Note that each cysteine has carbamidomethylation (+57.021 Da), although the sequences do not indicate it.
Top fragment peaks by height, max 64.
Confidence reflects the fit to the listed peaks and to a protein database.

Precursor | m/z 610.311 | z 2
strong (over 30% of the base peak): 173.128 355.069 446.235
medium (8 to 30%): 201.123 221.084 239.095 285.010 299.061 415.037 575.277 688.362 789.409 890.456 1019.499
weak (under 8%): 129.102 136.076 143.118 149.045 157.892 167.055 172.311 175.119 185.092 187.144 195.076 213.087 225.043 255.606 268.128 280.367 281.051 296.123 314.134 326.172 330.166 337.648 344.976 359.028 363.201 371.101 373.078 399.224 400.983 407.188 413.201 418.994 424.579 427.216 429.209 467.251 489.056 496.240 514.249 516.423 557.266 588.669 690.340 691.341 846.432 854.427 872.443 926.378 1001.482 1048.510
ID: SIETTIEPSSR
ID confidence: 0.99
Modified residues: none; Calculated monoisotopic mass: 1218.6092 Da; Cleavages seen: 7 of 10; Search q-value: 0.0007; Precursor neutral mass: 1218.607 Da; Residues the ladder does not order: S1-I2, P8-S10
Peaks accounted for:
173.128  a2
175.119  y1
185.092  internal-PS
201.123  b2
296.123  internal-EPS-H2O
314.134  internal-EPS
330.166  b3
413.201  b4-H2O
427.216  internal-IEPS
429.209  y4-NH3
446.235  y4
514.249  b5-H2O
557.266  y5-H2O
575.277  y5
688.362  y6
789.409  y7
872.443  y8-H2O
890.456  y8
1001.482  y9-H2O
1019.499  y9

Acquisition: Digested with trypsin. Spectra from Orbitrap Fusion.